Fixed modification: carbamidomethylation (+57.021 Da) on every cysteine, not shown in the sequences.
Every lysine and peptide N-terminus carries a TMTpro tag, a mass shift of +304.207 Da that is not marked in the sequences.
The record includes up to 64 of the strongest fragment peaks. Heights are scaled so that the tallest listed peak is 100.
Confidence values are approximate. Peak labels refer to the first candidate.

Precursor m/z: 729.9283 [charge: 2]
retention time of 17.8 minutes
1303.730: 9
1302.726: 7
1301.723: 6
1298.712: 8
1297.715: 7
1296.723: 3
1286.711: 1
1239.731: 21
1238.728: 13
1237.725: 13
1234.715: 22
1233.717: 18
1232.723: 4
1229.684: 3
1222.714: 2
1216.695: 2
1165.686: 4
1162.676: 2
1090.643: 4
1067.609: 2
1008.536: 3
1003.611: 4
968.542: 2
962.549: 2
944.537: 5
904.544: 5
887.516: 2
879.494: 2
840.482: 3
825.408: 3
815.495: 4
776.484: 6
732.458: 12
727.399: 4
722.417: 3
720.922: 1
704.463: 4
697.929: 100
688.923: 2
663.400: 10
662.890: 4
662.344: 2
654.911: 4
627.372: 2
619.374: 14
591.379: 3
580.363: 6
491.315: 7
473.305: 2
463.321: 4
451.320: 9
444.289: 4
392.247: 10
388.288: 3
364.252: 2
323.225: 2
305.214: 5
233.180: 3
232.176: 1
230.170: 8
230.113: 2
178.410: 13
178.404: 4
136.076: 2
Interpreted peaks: 697.929 is p-64(2+) | 619.374 is b(3) | 732.458 is b(4) | 663.400 is y(3)-64 | 392.247 is b(1) | 451.320 is y(1) | 491.315 is b(2) | 580.363 is y(2) | 776.484 is y(4)-64 | 305.214 is tag ion | 944.537 is b(6)-64 | 904.544 is y(5)-64 | 815.495 is b(5)-64 | 727.399 is y(3) | 704.463 is a(4) | 1003.611 is y(6)-64 | 463.321 is a(2) | 840.482 is y(4) | 591.379 is a(3) | 1008.536 is b(6) | 364.252 is a(1) | 968.542 is y(5) | 879.494 is b(5) | 1067.609 is y(6) | 473.305 is b(2)-18 | 720.922 is p-18(2+)
Best hit: SVQLM[+15.9949]EK, 0.99
Mods: oxidation on M5
Chemical formula: C51[13C]14H113N11[15N]4O19S
Error: +0.8 ppm
Matched intensity: 52%
Organism: Bos taurus
Observed mass: 1457.842 Da
Residues the ladder does not order: none

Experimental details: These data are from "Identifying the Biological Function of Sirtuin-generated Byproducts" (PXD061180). The material is from Homo sapiens. Proteolysis was carried out with trypsin. Data were collected with HCD fragmentation on Orbitrap Fusion Lumos.